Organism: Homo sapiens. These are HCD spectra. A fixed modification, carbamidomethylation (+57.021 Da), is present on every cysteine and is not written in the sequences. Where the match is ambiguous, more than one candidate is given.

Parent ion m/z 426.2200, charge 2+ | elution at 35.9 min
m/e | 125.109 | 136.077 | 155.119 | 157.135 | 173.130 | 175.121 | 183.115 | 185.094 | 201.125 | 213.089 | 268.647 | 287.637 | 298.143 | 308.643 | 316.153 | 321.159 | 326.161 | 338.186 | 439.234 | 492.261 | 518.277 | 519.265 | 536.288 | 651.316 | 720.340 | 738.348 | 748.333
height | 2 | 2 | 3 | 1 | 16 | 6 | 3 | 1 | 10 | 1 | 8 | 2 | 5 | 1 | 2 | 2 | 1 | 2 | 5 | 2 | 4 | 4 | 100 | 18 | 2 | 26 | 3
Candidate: LSDPTYR
Match probability: 99%
Mods: none; Mass error: +8.2 ppm; Backbone bonds with an ion: 6 of 6; Protein: Stress-induced-phosphoprotein 1 (STIP1, P31948); Position in protein: 147-153; Protein's organism: Homo sapiens; Neutral mass: 850.425 Da; Order not fixed by the main ion series: none
Identified fragments:
immonium Y: 136.077
a2: 173.130
y1: 175.121
b2-H2O: 183.115
internal DP-CO: 185.094
b2: 201.125
internal DP: 213.089
y4²⁺: 268.647
b3-H2O: 298.143
b3: 316.153
y2-NH3: 321.159
y5²⁺: 326.161
y2: 338.186
y3: 439.234
y4-H2O: 518.277
y4-NH3: 519.265
y4: 536.288
y5: 651.316
y6-H2O: 720.340
y6: 738.348